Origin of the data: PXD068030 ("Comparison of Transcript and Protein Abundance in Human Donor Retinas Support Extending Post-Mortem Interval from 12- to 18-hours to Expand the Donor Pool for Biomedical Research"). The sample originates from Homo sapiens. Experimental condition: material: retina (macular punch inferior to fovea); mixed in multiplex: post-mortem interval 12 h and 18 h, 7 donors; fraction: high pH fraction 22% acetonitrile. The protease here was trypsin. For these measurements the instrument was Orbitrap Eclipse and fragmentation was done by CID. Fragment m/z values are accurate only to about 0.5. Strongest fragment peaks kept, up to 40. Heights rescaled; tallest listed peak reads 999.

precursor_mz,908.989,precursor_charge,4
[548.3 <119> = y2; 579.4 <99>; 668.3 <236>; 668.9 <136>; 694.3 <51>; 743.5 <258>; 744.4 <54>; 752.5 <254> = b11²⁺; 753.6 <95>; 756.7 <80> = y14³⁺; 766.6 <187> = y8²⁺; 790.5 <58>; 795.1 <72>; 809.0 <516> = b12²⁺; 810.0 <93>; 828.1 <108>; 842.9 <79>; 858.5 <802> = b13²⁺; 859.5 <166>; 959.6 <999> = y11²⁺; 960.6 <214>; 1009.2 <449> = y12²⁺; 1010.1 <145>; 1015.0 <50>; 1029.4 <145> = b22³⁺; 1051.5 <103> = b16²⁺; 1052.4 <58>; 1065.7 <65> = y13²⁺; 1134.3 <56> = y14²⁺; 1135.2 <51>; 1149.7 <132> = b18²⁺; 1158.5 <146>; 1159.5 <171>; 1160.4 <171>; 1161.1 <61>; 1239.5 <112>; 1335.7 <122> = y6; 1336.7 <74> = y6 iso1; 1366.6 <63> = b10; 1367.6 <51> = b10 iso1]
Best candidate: (tmtpro)-DTSSEEVNLSHIVPC(cam)EPVPEEK(tmtpro)PK(tmtpro)
Confidence: 90%
PTMs: a TMTpro tag on the N-terminus, carbamidomethylation on C15, a TMTpro tag on K22 and a TMTpro tag on K24
Chemical formula: C140[13C]21H261N33[15N]6O52S
Matched intensity: 61%
Precursor neutral mass: 3631.927 Da